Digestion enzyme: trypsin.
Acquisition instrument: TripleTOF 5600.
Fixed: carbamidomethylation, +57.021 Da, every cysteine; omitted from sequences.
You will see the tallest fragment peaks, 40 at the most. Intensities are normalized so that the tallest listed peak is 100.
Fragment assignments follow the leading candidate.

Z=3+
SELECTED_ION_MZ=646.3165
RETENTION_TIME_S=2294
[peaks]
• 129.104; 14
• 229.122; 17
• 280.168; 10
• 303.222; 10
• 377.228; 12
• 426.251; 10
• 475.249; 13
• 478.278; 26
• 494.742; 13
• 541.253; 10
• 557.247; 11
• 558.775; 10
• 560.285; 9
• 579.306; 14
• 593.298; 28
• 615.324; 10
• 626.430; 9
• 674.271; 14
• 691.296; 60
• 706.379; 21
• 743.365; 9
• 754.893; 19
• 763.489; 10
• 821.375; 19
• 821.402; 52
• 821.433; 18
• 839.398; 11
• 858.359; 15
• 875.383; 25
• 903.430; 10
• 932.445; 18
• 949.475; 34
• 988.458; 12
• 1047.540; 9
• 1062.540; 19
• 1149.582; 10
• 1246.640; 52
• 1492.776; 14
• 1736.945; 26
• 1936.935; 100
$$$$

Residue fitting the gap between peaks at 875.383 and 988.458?
A gap of 113.075 fits leucine or isoleucine (L/I), residue mass 113.084.

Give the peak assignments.
129.104 is y(1)-H2O, 377.228 is y(3), 478.278 is y(4), 494.742 is b(9)²⁺, 593.298 is y(5), 674.271 is b(6)-NH3, 691.296 is b(6), 706.379 is y(6), 821.402 is y(7), 858.359 is b(8)-NH3, 875.383 is b(8), 903.430 is y(16)²⁺, 932.445 is y(8)-NH3, 949.475 is y(8), 988.458 is b(9), 1062.540 is y(9), 1149.582 is y(10), 1246.640 is y(11), 1936.935 is precursor

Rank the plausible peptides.
MNKDAMPSLQDLDTMVK
Confidence: 0.99

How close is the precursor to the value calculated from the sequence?
Against the calculated m/z of 646.3107, the error is +8.9 ppm.

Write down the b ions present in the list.
b6, b8 and b9.

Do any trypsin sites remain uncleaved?
Total missed: 1 (after K3).